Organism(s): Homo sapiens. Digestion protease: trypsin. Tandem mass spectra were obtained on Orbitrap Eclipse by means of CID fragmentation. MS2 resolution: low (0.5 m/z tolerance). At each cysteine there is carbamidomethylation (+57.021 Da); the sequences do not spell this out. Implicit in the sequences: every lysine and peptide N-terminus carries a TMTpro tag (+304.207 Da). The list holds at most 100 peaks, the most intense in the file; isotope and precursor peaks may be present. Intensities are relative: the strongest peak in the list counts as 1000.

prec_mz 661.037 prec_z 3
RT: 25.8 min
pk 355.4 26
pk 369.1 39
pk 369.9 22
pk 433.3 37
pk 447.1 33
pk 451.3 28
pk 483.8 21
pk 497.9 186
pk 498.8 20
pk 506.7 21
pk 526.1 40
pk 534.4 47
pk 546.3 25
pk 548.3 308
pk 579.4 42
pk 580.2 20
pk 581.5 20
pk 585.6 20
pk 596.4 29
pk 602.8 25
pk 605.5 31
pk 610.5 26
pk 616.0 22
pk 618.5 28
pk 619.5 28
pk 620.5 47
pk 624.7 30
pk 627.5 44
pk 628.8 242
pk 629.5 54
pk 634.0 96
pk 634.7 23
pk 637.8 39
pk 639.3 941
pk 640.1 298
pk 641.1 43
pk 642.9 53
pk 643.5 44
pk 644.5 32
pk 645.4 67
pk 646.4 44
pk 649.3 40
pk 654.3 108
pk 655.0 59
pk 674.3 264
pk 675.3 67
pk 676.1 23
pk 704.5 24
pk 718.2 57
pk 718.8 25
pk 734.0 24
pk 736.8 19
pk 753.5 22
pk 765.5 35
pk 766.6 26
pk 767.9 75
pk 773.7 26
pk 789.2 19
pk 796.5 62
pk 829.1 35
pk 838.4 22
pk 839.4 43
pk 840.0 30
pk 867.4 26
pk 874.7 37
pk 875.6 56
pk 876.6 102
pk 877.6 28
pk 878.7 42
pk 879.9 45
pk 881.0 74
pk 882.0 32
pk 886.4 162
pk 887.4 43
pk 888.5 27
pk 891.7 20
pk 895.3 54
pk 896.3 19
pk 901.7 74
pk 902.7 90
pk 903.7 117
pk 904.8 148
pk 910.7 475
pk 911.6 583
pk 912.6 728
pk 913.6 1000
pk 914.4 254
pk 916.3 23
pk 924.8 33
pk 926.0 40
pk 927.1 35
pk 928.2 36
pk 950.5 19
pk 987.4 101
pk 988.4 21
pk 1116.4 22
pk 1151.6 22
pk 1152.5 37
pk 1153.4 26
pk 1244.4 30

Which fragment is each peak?
y5+ 546.3 | y6+ 674.3 | y7+ 789.2 | y8+ 886.4 | y9+ 987.4 | y10+ 1116.4 | b3++ 497.9 | b4++ 548.3 | b6++ 654.3 | b11++ 903.7 | y6+ isotope 675.3 | y8+ isotope 887.4 | y9+ isotope 988.4

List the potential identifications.
KQETPDQVGSQR
Reliability: very high, 99%
Alternatives: none in contention

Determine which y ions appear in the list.
y5, y6, y7, y8, y9 and y10.

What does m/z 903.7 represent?
Peak at m/z 903.7, assigned b11++: the first 11 residues (KQETPDQVGSQ), charge 2+.

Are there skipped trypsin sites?
Missed sites: 1, after K1.